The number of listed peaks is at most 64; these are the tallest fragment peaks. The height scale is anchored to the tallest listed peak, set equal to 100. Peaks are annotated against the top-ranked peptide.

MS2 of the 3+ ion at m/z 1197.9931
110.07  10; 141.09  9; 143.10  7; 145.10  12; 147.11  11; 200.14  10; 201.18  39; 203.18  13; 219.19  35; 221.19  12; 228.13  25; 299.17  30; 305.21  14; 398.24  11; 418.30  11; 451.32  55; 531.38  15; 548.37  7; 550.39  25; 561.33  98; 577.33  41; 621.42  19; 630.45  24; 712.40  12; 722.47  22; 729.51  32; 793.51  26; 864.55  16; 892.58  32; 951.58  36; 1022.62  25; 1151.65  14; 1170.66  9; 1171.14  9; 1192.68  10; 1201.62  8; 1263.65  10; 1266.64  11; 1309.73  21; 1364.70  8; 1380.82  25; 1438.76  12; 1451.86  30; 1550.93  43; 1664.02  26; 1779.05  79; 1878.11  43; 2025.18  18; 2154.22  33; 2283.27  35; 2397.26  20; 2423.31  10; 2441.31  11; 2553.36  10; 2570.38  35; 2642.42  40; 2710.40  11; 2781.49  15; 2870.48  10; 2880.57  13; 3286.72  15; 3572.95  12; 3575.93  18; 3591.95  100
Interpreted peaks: [(110.07, "imm H"), (200.14, "a2"), (228.13, "b2"), (299.17, "b3"), (305.21, "whole tag"), (398.24, "b4"), (451.32, "y1"), (550.39, "y2"), (621.42, "y3"), (712.40, "b7"), (722.47, "y4"), (793.51, "y5"), (864.55, "y6"), (951.58, "y7"), (1022.62, "y8"), (1151.65, "y9"), (1170.66, "b19 2+"), (1309.73, "y11"), (1380.82, "b10"), (1438.76, "y12"), (1451.86, "b11"), (1550.93, "b12"), (1664.02, "b13"), (1779.05, "b14"), (1878.11, "b15"), (2025.18, "b16"), (2154.22, "b17"), (2283.27, "b18"), (2423.31, "b20-H2O"), (2441.31, "b20"), (2553.36, "b21-NH3"), (2570.38, "b21"), (2710.40, "b23-H2O"), (2781.49, "y21"), (2870.48, "b25"), (2880.57, "y22")]
Candidate: NLAVSQVVHK(itraq8)AVLDVFEEGTEASAATAVK(itraq8)
Conf.: confident, 99%
Calculated monoisotopic mass: 3590.9769 Da
Matched intensity: 56%
Bonds covered: 24 of 28
Protein's organism: Homo sapiens
Order taken from the database: N1-L2, S5-V7, H9-K10

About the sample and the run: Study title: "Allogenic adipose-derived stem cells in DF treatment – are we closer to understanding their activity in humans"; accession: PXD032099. Biological source: Homo sapiens. The sample: material: wound scraping; clinical group: neuropathic diabetic foot ulcer. The proteins were cleaved with trypsin. Analysis was carried out on Q Exactive. Charge deconvolution was applied to those fragments whose charge was readable.